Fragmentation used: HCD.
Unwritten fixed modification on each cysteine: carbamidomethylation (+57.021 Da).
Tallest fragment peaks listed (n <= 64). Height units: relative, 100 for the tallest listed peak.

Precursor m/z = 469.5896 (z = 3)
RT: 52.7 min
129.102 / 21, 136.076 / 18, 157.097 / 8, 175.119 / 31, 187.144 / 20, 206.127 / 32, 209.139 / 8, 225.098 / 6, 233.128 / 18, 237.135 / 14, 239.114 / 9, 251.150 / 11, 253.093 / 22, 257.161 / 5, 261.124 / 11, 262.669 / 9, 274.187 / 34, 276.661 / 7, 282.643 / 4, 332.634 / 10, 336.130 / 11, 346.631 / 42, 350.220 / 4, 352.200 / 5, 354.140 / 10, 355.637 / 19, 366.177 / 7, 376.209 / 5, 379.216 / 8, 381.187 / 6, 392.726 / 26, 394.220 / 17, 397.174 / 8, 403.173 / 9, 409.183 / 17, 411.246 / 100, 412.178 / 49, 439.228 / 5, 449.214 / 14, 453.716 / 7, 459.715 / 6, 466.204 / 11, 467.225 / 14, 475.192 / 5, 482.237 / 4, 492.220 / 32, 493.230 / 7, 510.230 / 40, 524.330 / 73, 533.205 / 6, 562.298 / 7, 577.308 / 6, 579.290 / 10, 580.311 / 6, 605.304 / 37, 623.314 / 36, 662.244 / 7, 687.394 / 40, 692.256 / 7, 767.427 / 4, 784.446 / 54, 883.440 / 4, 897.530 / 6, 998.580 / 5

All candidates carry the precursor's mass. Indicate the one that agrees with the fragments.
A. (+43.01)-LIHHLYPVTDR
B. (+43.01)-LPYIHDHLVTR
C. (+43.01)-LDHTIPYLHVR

Answer: C, (+43.01)-LDHTIPYLHVR. Matched b and y ions: 2 for A, 4 for B and 15 for C.

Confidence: 0.99
What each peak is: a1 at 129.10; imm Y at 136.08; b1 at 157.10; y1 at 175.12; y3++ at 206.13; int(HV-CO) at 209.14; int(DH-CO) at 225.10; int(PY-CO) at 233.13; int(HV) at 237.14; int(HT) at 239.11; int(LH) at 251.15; int(DH) at 253.09; y2-NH3 at 257.16; int(PY) at 261.12; y4++ at 262.67; y2 at 274.19; int(DHT-H2O) at 336.13; int(LHV) at 350.22; int(HTI) at 352.20; int(DHT) at 354.14; y9+++ at 379.22; a3 at 381.19; y6++ at 392.73; y3-NH3 at 394.22; b3 at 409.18; y3 at 411.25; int(DHTI) at 467.23; a4 at 482.24; b4-H2O at 492.22; b4 at 510.23; y4 at 524.33; b5-H2O at 605.30; b5 at 623.31; y5 at 687.39; y6-NH3 at 767.43; y6 at 784.45; y7 at 897.53; y8 at 998.58